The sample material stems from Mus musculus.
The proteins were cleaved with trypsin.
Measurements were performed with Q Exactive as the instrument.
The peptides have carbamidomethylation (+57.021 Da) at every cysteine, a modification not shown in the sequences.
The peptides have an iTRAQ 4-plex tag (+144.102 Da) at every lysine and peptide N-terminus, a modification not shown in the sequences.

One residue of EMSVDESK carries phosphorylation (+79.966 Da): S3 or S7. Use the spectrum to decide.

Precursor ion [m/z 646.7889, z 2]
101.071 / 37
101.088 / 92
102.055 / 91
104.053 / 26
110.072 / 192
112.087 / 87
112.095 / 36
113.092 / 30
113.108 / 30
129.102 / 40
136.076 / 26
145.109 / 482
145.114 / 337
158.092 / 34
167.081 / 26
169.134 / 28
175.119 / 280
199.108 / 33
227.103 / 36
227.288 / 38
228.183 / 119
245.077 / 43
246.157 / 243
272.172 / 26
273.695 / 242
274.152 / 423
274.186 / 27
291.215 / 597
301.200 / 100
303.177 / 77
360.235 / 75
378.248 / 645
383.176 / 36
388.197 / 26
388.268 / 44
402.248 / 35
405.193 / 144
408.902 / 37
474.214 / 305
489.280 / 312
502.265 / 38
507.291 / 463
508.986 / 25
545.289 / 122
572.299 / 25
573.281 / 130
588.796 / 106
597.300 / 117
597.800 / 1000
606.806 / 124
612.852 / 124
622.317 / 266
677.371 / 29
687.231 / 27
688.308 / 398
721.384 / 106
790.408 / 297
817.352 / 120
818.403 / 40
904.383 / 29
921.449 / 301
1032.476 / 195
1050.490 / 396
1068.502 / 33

S3 is the site: EMS(ph)VDESK. y2 at 378.248, y3 at 507.291 and y4 at 622.317 can be matched with the modification on S3, but not with it on S7.

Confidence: almost certain, 99%
Peaks accounted for: 597.800 is precursor-H3PO4 2+ | 378.248 is y2 | 291.215 is y1 | 145.109 is intact tag | 507.291 is y3 | 274.152 is b1 | 688.308 is b5-H3PO4 | 489.280 is y3-H2O | 474.214 is b3-H3PO4 | 921.449 is y7-H3PO4 | 790.408 is y6-H3PO4 | 622.317 is y4 | 246.157 is a1 | 405.193 is b2 | 573.281 is b4-H3PO4 | 817.352 is b6-H3PO4 | 721.384 is y5 | 102.055 is Imm-E | 360.235 is y2-H2O | 245.077 is internal DE | 904.383 is b7-H3PO4 | 274.186 is y1-NH3 | 104.053 is Imm-M